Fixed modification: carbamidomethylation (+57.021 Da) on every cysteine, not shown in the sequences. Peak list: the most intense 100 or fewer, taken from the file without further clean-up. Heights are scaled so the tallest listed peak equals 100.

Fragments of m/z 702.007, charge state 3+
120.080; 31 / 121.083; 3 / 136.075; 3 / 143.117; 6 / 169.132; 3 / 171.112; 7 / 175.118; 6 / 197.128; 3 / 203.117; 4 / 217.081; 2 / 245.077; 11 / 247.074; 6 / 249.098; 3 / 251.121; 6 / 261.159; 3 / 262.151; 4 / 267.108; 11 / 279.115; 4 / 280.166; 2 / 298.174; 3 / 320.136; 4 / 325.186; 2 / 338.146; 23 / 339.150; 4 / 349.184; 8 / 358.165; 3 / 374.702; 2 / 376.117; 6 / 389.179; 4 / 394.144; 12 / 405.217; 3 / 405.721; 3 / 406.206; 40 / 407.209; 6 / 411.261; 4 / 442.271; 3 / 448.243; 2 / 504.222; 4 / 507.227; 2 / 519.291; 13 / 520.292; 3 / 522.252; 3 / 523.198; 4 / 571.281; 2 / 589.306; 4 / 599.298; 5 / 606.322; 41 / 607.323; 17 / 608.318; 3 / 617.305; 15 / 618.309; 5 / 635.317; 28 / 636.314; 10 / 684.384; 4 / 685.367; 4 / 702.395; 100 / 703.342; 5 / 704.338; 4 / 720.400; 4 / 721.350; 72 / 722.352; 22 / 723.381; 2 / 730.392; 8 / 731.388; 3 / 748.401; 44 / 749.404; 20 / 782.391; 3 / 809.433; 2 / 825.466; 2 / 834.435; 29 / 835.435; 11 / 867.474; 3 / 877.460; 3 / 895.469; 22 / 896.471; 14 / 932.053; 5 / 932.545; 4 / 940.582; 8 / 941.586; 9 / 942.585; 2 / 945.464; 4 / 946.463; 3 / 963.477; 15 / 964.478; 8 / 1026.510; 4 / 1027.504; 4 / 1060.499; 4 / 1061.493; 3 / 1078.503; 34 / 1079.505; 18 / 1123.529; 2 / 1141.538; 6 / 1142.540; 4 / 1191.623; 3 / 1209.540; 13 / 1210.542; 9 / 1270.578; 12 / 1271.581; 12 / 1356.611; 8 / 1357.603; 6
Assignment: EHAPSIIFMDEIDSIGSSR
Reliability: 99%
Mods: none | Theoretical neutral mass: 2102.9943 Da | Bonds covered: 15 of 18 | Residues whose order the peaks leave open: E1-H2, P4-I6
Annotation:
120.08	immonium F
121.08	immonium F iso1
143.12	int IG-CO
171.11	int IG
175.12	y1
217.08	int DE-CO
245.08	int DE
247.07	int MD
249.10	b2-H2O
251.12	int FM-CO
261.16	int IF
262.15	y2
267.11	b2
279.12	int FM
320.14	b3-H2O
338.15	b3
339.15	b3 iso1
349.18	y3
374.70	b7^2+
376.12	int MDE
389.18	y4-NH3
394.14	int FMD
406.21	y4
407.21	y4 iso1
411.26	int PSII
448.24	b8^2+
504.22	b5-H2O
507.23	int IFMD
519.29	y5
520.29	y5 iso1
606.32	y6
607.32	a6
617.31	b6-H2O
618.31	b6-H2O iso1
635.32	b6
720.40	a7
721.35	y7
722.35	y7 iso1
730.39	b7-H2O
748.40	b7
749.40	b7 iso1
834.44	y8
835.44	y8 iso1
867.47	a8
877.46	b8-H2O
895.47	b8
896.47	b8 iso1
945.46	y9-H2O
946.46	y9-H2O iso1
963.48	y9
964.48	y9 iso1
1026.51	b9
1060.50	y10-H2O
1078.50	y10
1079.51	y10 iso1
1123.53	b10-H2O
1141.54	b10
1142.54	b10 iso1
1209.54	y11
1210.54	y11 iso1
1270.58	b11
1271.58	b11 iso1
1356.61	y12
1357.60	y12 iso1

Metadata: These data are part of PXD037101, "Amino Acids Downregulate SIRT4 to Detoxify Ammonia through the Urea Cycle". Species sampled: Mus musculus. Sample details: material: liver; extract: carbamyl-lysine peptide immunoenrichment. Digestion enzyme: trypsin. Note that the data were acquired on Orbitrap Fusion Lumos with HCD fragmentation.